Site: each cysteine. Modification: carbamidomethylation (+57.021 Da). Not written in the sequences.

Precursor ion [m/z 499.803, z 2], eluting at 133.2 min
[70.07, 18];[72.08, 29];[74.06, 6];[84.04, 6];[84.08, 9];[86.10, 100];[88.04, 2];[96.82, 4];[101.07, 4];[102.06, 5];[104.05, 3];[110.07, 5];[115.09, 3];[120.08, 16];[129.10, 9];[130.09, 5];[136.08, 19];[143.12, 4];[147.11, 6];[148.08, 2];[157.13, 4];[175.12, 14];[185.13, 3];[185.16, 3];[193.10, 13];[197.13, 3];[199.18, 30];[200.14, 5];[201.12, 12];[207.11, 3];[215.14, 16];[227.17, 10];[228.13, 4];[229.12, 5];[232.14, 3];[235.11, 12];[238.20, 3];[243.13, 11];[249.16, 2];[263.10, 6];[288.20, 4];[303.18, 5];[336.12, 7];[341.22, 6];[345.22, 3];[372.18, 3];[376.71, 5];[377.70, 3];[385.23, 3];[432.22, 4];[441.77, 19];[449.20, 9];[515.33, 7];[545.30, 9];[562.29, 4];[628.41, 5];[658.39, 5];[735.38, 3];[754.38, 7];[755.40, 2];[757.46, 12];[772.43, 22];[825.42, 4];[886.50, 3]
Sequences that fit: {"LINILEQR": 0.99}
Elemental formula: C44H79N13O13
Matched intensity: 39%
Cleavages seen: 6 of 7
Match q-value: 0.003
Marked peaks: imm(E-H2O) = 84.04; imm(L/I) = 86.10; imm(Q) = 101.07; imm(E) = 102.06; y1 = 175.12; a2 = 199.18; b2 = 227.17; y2 = 303.18; b3 = 341.22; y3 = 432.22; y4 = 545.30; y5 = 658.39; y6-NH3 = 755.40; y6 = 772.43

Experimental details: Sample conditions: organism: Synechococcus; treatment: cyanophage infection. For digestion, trypsin was used. The spectra come from Q Exactive, and fragmentation was by HCD.